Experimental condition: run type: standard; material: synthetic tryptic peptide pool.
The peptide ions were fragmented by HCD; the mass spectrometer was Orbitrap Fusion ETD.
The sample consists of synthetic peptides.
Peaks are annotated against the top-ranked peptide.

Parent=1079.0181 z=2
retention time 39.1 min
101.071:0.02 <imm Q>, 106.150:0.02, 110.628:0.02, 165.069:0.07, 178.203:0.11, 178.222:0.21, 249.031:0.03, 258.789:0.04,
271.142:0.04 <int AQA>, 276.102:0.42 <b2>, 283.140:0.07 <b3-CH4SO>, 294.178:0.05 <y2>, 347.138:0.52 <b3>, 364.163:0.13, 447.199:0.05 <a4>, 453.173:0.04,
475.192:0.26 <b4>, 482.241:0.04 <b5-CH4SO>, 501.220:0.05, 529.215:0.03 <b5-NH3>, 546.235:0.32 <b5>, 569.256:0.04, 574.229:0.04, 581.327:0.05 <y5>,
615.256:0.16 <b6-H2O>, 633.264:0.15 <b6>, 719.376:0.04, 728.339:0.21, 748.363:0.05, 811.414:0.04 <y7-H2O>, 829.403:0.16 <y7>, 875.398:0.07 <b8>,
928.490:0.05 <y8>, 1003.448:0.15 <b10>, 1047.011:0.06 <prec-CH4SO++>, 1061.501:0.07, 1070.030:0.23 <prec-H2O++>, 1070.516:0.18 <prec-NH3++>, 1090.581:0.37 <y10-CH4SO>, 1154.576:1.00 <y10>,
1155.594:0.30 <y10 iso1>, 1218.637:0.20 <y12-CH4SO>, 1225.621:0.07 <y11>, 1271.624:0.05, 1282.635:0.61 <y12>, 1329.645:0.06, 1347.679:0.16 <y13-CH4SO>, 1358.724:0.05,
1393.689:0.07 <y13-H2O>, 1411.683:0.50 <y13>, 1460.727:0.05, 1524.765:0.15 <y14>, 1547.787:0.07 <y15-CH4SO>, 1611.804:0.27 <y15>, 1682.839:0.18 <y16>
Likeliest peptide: M[Oxidation]QAQASIEGAPEVTM[Oxidation]SSLFK
Reliability: near certain
Calculated monoisotopic mass: 2156.0130 Da
Error: +4.0 ppm
Share of listed intensity explained: 83%
Measured neutral mass: 2156.022 Da